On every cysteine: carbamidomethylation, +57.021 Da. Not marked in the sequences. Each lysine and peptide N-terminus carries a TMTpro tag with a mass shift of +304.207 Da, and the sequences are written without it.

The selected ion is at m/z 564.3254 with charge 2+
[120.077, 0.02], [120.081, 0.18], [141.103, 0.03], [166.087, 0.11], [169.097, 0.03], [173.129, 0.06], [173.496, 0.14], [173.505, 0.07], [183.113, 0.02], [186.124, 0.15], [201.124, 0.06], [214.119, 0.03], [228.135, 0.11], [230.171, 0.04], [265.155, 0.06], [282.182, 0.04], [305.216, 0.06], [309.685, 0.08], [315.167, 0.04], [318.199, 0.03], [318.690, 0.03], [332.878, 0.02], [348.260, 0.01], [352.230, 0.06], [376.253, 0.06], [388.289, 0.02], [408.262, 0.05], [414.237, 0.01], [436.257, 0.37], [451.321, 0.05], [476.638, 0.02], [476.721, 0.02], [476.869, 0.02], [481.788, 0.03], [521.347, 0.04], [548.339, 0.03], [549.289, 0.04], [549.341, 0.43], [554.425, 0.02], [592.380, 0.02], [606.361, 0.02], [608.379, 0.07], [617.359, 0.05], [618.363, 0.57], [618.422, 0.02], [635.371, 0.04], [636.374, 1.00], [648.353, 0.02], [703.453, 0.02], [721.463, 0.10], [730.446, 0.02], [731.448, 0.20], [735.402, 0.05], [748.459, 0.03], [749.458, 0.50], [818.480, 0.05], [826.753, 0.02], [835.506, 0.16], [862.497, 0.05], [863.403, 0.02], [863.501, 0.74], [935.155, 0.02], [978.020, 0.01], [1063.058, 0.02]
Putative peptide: MLSLNVF
Conf.: secure
Elemental formula: C46[13C]7H87N9[15N]2O13S; Precursor error: -1.6 ppm; Share of listed intensity explained: 79%; Protein: Lysosome-associated membrane glycoprotein 1 (Lamp1, P11438); Position in protein: 338-344; Measured neutral mass: 1126.636 Da; Specificity: one end was not made by the enzyme; Order not fixed by the main ion series: none
Fragment annotation:
166.087 → y(1)+
265.155 → y(2)+
436.257 → b(1)+
549.341 → b(2)+
636.374 → b(3)+
749.458 → b(4)+
863.501 → b(5)+
618.363 → b(3)-H2O+
731.448 → b(4)-H2O+
408.262 → a(1)+
521.347 → a(2)+
608.379 → a(3)+
721.463 → a(4)+
835.506 → a(5)+
173.129 → internal LS-CO
183.113 → internal LS-H2O
186.124 → internal NV-CO
201.124 → internal LS
214.119 → internal NV
228.135 → internal LN
315.167 → internal SLN
414.237 → internal SLNV
120.081 → F immonium
305.216 → whole tag

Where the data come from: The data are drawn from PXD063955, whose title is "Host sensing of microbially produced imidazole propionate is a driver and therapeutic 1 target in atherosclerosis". Sample species: Mus musculus. The digesting enzyme was trypsin. Acquisition: HCD on Orbitrap Fusion.